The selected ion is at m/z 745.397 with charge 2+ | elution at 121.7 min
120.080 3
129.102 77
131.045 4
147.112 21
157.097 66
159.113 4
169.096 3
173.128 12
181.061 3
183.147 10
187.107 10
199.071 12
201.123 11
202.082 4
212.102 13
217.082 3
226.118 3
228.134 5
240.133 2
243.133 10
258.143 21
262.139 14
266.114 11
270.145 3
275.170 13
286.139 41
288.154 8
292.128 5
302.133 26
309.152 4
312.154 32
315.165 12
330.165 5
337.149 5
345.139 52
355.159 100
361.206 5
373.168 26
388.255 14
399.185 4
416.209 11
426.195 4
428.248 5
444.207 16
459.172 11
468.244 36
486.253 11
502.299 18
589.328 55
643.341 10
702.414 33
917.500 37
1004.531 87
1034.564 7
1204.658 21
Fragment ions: y1 +K 147.112 | y2 +Q 275.170 | y3 +L 388.255 | y4 +N 502.299 | y5 +S 589.328 | y6 +L 702.414 | y8 +SQ 917.500 | y9 +S 1004.531 | y11 +SL 1204.658 | b1 +[+43.0058]-I 157.097 | b2 +E 286.139 | b3 +S 373.168 | b4 +L 486.253 | b3-H2O 355.159 | b4-H2O 468.244 | a1 129.102 | a2 258.143 | SL-CO internal 173.128 | ES-H2O internal 199.071 | SL internal 201.123 | SN internal 202.082 | ES internal 217.082 | NL internal 228.134 | SLS-H2O internal 270.145 | SLS internal 288.154 | ESL-H2O internal 312.154 | LSN internal 315.165 | ESL internal 330.165 | LSSQ internal 416.209 | LSNL internal 428.248
Sequences that fit:
- [+43.0058]-IESLSSQLSNLQK, good, 90%
Calculated monoisotopic mass: 1488.7784 Da
Cleavages seen: 11 of 12
Protein: Lamin-B1 (LMNB1, P20700)
Location: 300-312
Protein's organism: Homo sapiens
Observed mass: 1488.779 Da
Residues whose order the peaks leave open: S6-Q7

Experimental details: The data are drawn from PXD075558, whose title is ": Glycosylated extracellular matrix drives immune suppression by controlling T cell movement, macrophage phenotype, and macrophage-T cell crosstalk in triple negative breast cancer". Sample organism: Homo sapiens. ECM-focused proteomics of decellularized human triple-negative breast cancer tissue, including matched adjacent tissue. The protein sample was treated with trypsin for digestion. The data come from Q Exactive.